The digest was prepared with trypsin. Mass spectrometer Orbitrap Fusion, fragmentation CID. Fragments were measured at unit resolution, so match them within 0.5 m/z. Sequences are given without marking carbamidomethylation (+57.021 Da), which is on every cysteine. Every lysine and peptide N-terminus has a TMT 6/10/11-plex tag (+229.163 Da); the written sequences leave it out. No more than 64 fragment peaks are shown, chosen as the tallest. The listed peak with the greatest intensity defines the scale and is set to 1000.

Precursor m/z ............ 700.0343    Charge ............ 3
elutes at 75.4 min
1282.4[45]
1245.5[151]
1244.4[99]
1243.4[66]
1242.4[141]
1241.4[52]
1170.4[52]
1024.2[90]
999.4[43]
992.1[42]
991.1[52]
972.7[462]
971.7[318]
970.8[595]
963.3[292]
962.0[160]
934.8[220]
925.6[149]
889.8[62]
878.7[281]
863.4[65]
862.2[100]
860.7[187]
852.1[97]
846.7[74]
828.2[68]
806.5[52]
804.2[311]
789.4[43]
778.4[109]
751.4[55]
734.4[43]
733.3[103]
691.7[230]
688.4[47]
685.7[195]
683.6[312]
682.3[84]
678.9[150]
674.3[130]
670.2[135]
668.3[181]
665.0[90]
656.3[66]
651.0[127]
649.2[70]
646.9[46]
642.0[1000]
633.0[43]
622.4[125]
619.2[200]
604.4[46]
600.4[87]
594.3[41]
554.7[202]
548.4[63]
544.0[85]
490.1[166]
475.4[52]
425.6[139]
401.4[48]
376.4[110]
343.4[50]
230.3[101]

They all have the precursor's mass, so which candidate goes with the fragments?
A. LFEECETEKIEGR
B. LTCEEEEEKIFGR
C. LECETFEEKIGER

B. Matching the b and y ions to the spectrum gives 5 for A, 15 for B and 5 for C.

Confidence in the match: 99%
Annotated peaks: 343.4 b1, 425.6 y5²⁺, 475.4 y4-NH3, 490.1 y6²⁺, 554.7 y7²⁺, 604.4 b3, 619.2 y8²⁺, 683.6 y9²⁺, 733.3 b4, 734.4 b4 13C, 804.2 b9²⁺, 828.2 y11²⁺, 860.7 b10²⁺, 862.2 b5, 863.4 b5 13C, 878.7 y12²⁺